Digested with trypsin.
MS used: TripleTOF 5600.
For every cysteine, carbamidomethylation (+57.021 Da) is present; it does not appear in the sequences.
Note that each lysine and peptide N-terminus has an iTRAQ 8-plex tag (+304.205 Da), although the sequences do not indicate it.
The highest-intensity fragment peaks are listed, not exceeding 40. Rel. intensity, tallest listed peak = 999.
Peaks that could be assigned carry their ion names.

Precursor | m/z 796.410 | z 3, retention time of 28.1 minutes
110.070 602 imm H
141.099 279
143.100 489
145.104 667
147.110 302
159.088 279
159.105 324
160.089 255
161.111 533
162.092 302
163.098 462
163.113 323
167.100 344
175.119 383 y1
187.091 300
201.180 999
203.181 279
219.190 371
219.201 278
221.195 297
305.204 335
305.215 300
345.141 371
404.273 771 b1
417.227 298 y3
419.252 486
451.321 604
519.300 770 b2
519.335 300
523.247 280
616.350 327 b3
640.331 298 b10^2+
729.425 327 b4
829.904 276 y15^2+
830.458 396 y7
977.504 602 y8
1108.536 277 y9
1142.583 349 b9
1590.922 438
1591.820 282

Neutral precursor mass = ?
2386.208 Da, calculated as (m/z − 1.00728) × 3.

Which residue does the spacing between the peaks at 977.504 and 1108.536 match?
Peak-to-peak difference 131.032; matches methionine (M), residue mass 131.040.

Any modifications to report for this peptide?
Modifications to report: none.

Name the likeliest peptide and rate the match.
VDPLPDGSGHMFNLSVQNR
Confidence in the match: 0.99
Other candidates: none in contention

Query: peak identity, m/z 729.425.
Peak m/z 729.425 -> b4: the first 4 residues (VDPL), charge 1+.